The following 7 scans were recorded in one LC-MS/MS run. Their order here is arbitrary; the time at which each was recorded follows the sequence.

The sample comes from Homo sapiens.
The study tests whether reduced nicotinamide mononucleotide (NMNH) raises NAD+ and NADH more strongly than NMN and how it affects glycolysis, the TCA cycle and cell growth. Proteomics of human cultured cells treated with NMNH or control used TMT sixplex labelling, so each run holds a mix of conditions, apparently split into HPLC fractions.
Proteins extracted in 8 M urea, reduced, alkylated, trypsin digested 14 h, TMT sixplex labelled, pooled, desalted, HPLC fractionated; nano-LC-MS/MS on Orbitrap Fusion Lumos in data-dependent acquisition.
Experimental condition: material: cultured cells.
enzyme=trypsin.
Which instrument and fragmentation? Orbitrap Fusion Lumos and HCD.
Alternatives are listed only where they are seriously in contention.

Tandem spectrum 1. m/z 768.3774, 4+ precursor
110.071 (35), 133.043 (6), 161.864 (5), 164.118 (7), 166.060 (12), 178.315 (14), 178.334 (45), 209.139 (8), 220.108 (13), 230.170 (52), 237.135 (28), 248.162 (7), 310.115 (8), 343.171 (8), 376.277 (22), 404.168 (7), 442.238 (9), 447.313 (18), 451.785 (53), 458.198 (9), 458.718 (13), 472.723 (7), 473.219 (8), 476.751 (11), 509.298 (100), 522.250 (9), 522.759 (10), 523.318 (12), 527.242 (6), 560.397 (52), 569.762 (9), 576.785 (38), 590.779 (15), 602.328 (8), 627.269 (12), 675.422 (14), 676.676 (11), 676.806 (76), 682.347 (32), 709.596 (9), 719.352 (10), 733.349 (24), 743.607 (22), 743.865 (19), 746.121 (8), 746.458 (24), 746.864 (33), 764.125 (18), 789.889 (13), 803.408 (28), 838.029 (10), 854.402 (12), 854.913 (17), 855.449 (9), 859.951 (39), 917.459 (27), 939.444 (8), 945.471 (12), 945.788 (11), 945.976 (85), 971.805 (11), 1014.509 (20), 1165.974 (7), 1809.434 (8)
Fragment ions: y7++ = 509.298; y15++ = 945.976; b9++ = 676.806; y6++ = 451.785; y3 = 560.397; cleaved tag = 230.170; y13++ = 859.951; H immonium = 110.071; y11++ = 746.864; y10++ = 682.347; b2 = 237.135; y12++ = 803.408; y14++ = 917.459; y5 = 746.458; b10++ = 733.349; y21++++ = 743.607; y1 = 376.277; y16++ = 1014.509; precursor-NH3++++ = 764.125; y2 = 447.313; b7++ = 590.779; y4 = 675.422; b11++ = 789.889; b12++ = 854.402; y20+++ = 945.471; y16+++ = 676.676; b6++ = 522.250; b5++ = 442.238; ADDR internal = 458.198; HGD internal = 310.115; a2 = 209.139; y9++ = 602.328; DRA internal = 343.171; C(cam) immonium = 133.043
Shortlist:
1. VHK(+229.16)EC(+57.02)C(+57.02)HGDLLEC(+57.02)ADDRADLAK(+229.16), very strong
Eluted at 35.2 min

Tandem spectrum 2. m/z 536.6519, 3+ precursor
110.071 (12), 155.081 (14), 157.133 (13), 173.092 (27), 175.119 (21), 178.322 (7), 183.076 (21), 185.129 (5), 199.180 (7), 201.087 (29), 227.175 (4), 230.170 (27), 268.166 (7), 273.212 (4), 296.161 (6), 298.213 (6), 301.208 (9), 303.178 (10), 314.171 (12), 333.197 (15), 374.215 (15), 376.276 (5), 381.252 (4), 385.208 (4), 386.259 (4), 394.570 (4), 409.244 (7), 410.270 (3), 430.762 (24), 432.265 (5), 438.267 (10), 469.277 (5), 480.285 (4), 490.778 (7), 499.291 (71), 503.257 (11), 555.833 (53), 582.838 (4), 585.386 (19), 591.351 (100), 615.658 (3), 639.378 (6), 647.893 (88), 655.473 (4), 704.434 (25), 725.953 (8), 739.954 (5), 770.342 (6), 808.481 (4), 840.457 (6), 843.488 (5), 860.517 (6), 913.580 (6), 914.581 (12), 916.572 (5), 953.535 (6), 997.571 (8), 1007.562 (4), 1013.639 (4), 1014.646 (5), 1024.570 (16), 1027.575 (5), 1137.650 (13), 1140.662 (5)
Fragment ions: y8++ = 591.351; y9++ = 647.893; y6++ = 499.291; y7++ = 555.833; b2 = 201.087; cleaved tag = 230.170; a2 = 173.092; y10++ = 704.434; y5++ = 430.762; y1 = 175.119; b2-H2O = 183.076; y3 = 374.215; AI-CO internal = 157.133; H immonium = 110.071; b3 = 314.171; y4 = 503.257; y2 = 303.178; y6 = 997.571; IL-CO internal = 199.180; y6-NH3++ = 490.778; b4-H2O = 409.244; b3-H2O = 296.161; AIL internal = 298.213; y9-NH3++ = 639.378; y5 = 860.517; y9+++ = 432.265; AI internal = 185.129; y11++ = 739.954; y5-NH3 = 843.488; IL internal = 227.175; y8-NH3++ = 582.838; b5-H2O = 480.285
Shortlist:
1. EAILAIHK(+229.16)EAQR, very strong
Eluted at 29.3 min

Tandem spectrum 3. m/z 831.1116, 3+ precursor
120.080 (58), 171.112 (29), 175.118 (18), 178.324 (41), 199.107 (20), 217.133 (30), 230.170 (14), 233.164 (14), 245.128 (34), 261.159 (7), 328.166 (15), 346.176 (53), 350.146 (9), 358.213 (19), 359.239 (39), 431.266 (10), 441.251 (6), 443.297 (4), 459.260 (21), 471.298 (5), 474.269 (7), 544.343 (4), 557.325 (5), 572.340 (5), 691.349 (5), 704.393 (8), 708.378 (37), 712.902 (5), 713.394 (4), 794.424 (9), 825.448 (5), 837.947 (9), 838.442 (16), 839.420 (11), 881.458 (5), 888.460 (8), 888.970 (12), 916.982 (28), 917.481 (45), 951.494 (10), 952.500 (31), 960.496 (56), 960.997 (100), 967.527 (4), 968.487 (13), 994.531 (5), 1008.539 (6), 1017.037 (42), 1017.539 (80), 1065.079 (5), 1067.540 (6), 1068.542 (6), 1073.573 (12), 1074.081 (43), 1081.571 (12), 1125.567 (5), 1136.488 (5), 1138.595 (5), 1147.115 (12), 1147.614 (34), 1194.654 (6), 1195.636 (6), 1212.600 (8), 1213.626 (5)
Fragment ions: y15++ isotope = 960.997; y16++ isotope = 1017.539; F immonium = 120.080; y15++ = 960.496; b3 = 346.176; y14++ isotope = 917.481; y16++ = 1017.037; y3 = 359.239; y6 = 708.378; PF internal = 245.128; y8 = 952.500; PF-CO internal = 217.133; a2 = 171.112; y14++ = 916.982; b4 = 459.260; b2 = 199.107; PFL internal = 358.213; y1 = 175.118; y12++ isotope = 838.442; b3-H2O = 328.166; FL-CO internal = 233.164; cleaved tag = 230.170; y13++ isotope = 888.970; y18++ = 1147.115; y17++ = 1073.573; y7 = 839.420; a4 = 431.266; y15-H2O++ = 951.494; y12++ = 837.947; y11++ = 794.424; PHD internal = 350.146; b11-NH3++ = 704.393; y13++ = 888.460; FL internal = 261.159; y4 = 474.269; b4-H2O = 441.251; b10 isotope = 1068.542; y19++ = 1195.636; b10 = 1067.540; y17-NH3++ = 1065.079; y6-NH3 = 691.349; y18-NH3++ = 1138.595; b11++ = 712.902; b5 = 572.340; PFLL internal = 471.298
Shortlist:
1. TPFLLSGTSYK(+229.16)DLMPHDLAR, very strong
Eluted at 71.8 min

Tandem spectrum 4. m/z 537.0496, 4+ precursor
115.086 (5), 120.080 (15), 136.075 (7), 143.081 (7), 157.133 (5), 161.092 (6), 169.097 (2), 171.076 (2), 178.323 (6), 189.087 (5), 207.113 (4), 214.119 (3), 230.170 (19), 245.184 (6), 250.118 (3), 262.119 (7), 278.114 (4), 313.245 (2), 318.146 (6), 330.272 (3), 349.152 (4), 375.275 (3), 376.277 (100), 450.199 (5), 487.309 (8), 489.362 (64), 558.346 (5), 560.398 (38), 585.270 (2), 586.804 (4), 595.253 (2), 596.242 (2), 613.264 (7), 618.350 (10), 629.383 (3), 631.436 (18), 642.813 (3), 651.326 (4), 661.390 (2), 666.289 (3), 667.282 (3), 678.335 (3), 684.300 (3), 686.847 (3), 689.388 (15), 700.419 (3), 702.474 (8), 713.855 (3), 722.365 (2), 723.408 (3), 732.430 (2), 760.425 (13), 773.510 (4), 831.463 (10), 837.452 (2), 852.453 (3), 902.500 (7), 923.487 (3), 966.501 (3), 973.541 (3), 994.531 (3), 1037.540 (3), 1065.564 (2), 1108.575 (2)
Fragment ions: y1 = 376.277; y2 = 489.362; y3 = 560.398; cleaved tag = 230.170; y4 = 631.436; F immonium = 120.080; AMK(+229.16)E internal = 689.388; MK(+229.16)E internal = 618.350; y5 = 702.474; K(+229.16)E internal = 487.309; Y immonium = 136.075; AA internal = 143.081; b5 = 613.264; FN internal = 262.119; a2 = 161.092; b3-H2O = 318.146; y2++ = 245.184; K(+229.16)EA internal = 558.346; AA-CO internal = 115.086; b4 = 450.199; b2 = 189.087; b9++ = 651.326; NY internal = 278.114; b8++ = 586.804; SFN internal = 349.152; y6 = 773.510; b6 = 684.300; AAA internal = 214.119; K(+229.16)EAA internal = 629.383; b10++ = 686.847; NY-CO internal = 250.118; YAMK(+229.16) internal = 723.408; b11-NH3++ = 713.855; b10-NH3++ = 678.335; b6-H2O = 666.289; b9-NH3++ = 642.813; b11++ = 722.365; b5-NH3 = 596.242; a5 = 585.270; b5-H2O = 595.253; b2-H2O = 171.076
Shortlist:
1. TSFNYAMK(+229.16)EAAAAALK(+229.16), very strong
Eluted at 65.2 min

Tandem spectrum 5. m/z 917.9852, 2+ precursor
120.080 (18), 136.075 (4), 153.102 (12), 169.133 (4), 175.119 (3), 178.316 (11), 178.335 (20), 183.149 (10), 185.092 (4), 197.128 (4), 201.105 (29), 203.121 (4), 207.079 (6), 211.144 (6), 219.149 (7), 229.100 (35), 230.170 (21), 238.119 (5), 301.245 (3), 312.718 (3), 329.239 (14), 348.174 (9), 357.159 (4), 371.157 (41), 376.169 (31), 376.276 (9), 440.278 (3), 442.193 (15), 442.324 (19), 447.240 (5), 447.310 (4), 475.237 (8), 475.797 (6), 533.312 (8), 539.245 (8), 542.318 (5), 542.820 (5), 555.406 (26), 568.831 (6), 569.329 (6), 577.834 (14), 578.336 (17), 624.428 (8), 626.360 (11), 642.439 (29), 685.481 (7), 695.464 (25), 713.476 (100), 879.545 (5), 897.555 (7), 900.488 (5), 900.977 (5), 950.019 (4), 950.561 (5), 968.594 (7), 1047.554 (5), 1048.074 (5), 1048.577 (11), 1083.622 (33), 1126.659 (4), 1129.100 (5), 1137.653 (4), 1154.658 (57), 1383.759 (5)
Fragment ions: b5 = 713.476; b10 = 1154.658; PSAD internal = 371.157; PM internal = 229.100; b9 = 1083.622; PMF internal = 376.169; PM-CO internal = 201.105; b4 = 642.439; b3 = 555.406; b5-H2O = 695.464; cleaved tag = 230.170; b2 = 442.324; F immonium = 120.080; PSADA internal = 442.193; b1 = 329.239; b4-H2O = 624.428; PMFV internal = 475.237; PSADAP internal = 539.245; b7 = 897.555; a5 = 685.481; b8 = 968.594; y2 = 207.079; b7-H2O = 879.545; PS internal = 185.092; a10 = 1126.659; a1 = 301.245
Shortlist:
1. (+229.16)-VIISAPSADAPMFVMG, very strong
Eluted at 104.3 min

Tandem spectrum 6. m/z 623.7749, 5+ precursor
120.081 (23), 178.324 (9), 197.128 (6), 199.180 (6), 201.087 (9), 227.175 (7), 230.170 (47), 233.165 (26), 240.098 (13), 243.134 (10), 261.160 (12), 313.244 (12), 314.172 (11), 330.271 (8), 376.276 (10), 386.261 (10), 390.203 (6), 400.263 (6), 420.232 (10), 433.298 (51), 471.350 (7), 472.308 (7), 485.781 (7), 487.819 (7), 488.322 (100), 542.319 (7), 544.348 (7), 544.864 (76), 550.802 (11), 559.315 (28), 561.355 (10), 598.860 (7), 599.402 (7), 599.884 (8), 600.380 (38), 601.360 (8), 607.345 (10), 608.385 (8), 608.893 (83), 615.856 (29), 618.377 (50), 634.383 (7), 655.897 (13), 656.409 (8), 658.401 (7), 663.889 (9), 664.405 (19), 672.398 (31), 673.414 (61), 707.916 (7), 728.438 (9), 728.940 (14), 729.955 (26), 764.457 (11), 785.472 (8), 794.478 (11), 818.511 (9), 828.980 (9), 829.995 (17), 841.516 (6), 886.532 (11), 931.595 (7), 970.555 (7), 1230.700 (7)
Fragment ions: y5++ = 488.322; y7++ = 608.893; y6++ = 544.864; y8++ = 673.414; y2 = 433.298; y4 = 618.377; cleaved tag = 230.170; y7-NH3++ = 600.380; b9++ = 672.398; b8++ = 615.856; b7++ = 559.315; y9++ = 729.955; a2 = 233.165; F immonium = 120.081; y8-H2O++ = 664.405; y11++ = 829.995; b10++ = 728.940; b2 = 261.160; b7-NH3++ = 550.802; y10++ = 794.478; b11++ = 764.457; y12++ = 886.532; LAE internal = 314.172; LE internal = 243.134; b8-NH3++ = 607.345; y3 = 561.355; y1 = 376.276; b12++ = 828.980; b9-NH3++ = 663.889; AE internal = 201.087; y10-H2O++ = 785.472; IL internal = 227.175; K(+229.16)I internal = 471.350; NK(+229.16) internal = 472.308; b8 = 1230.700; IL-CO internal = 199.180; b3 = 390.203
Shortlist:
1. FLEQQNK(+229.16)ILLAELEQLK(+229.16)GQGK(+229.16), very strong
Eluted at 82.8 min

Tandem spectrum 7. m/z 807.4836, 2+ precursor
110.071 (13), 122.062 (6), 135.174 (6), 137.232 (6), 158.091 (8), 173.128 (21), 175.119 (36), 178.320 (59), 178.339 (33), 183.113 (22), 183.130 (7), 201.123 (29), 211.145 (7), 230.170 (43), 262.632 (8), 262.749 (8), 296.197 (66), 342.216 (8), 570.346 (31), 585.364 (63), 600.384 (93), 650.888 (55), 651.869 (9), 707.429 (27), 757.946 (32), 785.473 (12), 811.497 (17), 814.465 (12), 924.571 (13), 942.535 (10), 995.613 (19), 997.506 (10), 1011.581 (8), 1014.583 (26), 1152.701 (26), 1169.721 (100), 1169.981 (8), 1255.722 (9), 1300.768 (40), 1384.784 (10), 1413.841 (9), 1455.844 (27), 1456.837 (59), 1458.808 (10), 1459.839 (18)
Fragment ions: y8 = 1169.721; y5 = 600.384; b3-H2O = 296.197; y8++ = 585.364; y9++ = 650.888; cleaved tag = 230.170; y9 = 1300.768; y1 = 175.119; y11++ = 757.946; PK(+229.16)D internal = 570.346; b2 = 201.123; y10++ = 707.429; y8-NH3 = 1152.701; b7 = 1014.583; b2-H2O = 183.113; a2 = 173.128; PK(+229.16)DIQL internal = 924.571; b9 = 1255.722; y10 = 1413.841; y1-NH3 = 158.091; y3-NH3 = 342.216
Shortlist:
1. VTIMPK(+229.16)DIQLAR, very strong
Eluted at 49.6 min